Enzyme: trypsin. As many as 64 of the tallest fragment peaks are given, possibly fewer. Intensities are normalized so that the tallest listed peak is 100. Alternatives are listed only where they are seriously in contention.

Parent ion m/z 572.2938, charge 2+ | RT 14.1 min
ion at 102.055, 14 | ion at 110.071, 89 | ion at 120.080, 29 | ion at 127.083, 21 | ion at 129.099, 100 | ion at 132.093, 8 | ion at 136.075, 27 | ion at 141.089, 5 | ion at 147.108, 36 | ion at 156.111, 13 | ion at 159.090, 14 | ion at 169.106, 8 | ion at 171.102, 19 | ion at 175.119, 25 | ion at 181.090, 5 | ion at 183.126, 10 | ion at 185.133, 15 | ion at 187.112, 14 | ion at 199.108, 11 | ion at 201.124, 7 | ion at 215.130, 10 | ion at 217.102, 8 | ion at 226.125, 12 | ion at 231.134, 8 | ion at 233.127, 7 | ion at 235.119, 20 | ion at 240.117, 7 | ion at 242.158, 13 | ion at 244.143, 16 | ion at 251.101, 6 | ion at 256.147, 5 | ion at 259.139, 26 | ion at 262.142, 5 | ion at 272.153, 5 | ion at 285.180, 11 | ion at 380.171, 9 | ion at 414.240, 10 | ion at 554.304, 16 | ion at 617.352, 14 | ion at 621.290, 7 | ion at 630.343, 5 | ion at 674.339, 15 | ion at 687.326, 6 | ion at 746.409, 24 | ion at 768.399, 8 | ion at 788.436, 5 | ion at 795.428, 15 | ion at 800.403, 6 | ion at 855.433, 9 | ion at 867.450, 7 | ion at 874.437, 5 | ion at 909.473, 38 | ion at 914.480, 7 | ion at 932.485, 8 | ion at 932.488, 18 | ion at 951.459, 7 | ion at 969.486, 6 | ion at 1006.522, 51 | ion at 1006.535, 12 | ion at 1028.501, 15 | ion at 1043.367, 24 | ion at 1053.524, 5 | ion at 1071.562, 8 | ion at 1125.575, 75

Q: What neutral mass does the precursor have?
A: A neutral mass of 1142.573 Da follows from (m/z − 1.00728) × 2.

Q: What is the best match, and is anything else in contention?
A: HPYELSLER, probability 98%

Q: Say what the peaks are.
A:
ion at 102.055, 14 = imm. E | ion at 110.071, 89 = imm. H | ion at 120.080, 29 = unknown | ion at 127.083, 21 = unknown | ion at 129.099, 100 = unknown | ion at 132.093, 8 = unknown | ion at 136.075, 27 = imm. Y | ion at 141.089, 5 = unknown | ion at 147.108, 36 = unknown | ion at 156.111, 13 = unknown | ion at 159.090, 14 = unknown | ion at 169.106, 8 = unknown | ion at 171.102, 19 = unknown | ion at 175.119, 25 = y1 | ion at 181.090, 5 = unknown | ion at 183.126, 10 = unknown | ion at 185.133, 15 = unknown | ion at 187.112, 14 = unknown | ion at 199.108, 11 = unknown | ion at 201.124, 7 = unknown | ion at 215.130, 10 = unknown | ion at 217.102, 8 = unknown | ion at 226.125, 12 = unknown | ion at 231.134, 8 = unknown | ion at 233.127, 7 = unknown | ion at 235.119, 20 = b2 | ion at 240.117, 7 = unknown | ion at 242.158, 13 = unknown | ion at 244.143, 16 = unknown | ion at 251.101, 6 = unknown | ion at 256.147, 5 = unknown | ion at 259.139, 26 = unknown | ion at 262.142, 5 = unknown | ion at 272.153, 5 = unknown | ion at 285.180, 11 = unknown | ion at 380.171, 9 = b3-18 | ion at 414.240, 10 = unknown | ion at 554.304, 16 = unknown | ion at 617.352, 14 = y5 | ion at 621.290, 7 = unknown | ion at 630.343, 5 = unknown | ion at 674.339, 15 = unknown | ion at 687.326, 6 = unknown | ion at 746.409, 24 = y6 | ion at 768.399, 8 = unknown | ion at 788.436, 5 = unknown | ion at 795.428, 15 = unknown | ion at 800.403, 6 = unknown | ion at 855.433, 9 = unknown | ion at 867.450, 7 = unknown | ion at 874.437, 5 = unknown | ion at 909.473, 38 = y7 | ion at 914.480, 7 = unknown | ion at 932.485, 8 = unknown | ion at 932.488, 18 = unknown | ion at 951.459, 7 = b8-18 | ion at 969.486, 6 = b8 | ion at 1006.522, 51 = y8 | ion at 1006.535, 12 = unknown | ion at 1028.501, 15 = unknown | ion at 1043.367, 24 = unknown | ion at 1053.524, 5 = unknown | ion at 1071.562, 8 = unknown | ion at 1125.575, 75 = unknown

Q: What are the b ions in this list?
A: b2 and b8.

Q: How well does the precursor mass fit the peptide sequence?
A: Expected m/z 572.2933; deviation +0.9 ppm.

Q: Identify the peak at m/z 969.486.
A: That peak, m/z 969.486, is b8: the first 8 residues (HPYELSLE), charge 1+.